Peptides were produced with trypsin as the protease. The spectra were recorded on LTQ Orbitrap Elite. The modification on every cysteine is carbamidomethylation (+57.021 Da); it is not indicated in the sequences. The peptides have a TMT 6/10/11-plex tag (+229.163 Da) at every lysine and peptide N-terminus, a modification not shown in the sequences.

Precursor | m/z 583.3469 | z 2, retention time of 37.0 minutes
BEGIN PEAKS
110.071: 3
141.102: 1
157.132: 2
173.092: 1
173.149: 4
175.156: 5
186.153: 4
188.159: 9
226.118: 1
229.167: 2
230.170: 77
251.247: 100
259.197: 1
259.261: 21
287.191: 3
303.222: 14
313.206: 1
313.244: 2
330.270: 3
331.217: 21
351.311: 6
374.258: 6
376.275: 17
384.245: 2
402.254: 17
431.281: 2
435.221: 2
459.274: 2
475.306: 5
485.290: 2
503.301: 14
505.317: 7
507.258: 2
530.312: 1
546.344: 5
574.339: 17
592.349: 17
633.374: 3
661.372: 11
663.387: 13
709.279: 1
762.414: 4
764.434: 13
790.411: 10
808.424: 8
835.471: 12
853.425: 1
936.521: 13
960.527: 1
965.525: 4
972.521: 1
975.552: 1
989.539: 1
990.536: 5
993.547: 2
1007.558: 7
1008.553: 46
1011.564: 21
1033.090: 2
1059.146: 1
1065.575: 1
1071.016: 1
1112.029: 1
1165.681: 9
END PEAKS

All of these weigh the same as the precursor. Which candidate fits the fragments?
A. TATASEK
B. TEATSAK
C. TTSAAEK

Answer: A, TATASEK. Compare the matched b and y ions: 12 for A, 4 for B and 6 for C.

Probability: 99%
Identified fragments:
tag ion: 230.17
a1+: 303.22
b1+: 331.22
a2+: 374.26
y1+: 376.28
b2-H2O+: 384.25
b2+: 402.25
a3+: 475.31
b3-H2O+: 485.29
b3+: 503.30
y2+: 505.32
a4+: 546.34
b4+: 574.34
y3+: 592.35
a5+: 633.37
b5+: 661.37
y4+: 663.39
a6+: 762.41
y5+: 764.43
b6+: 790.41
y6+: 835.47
p+: 1165.68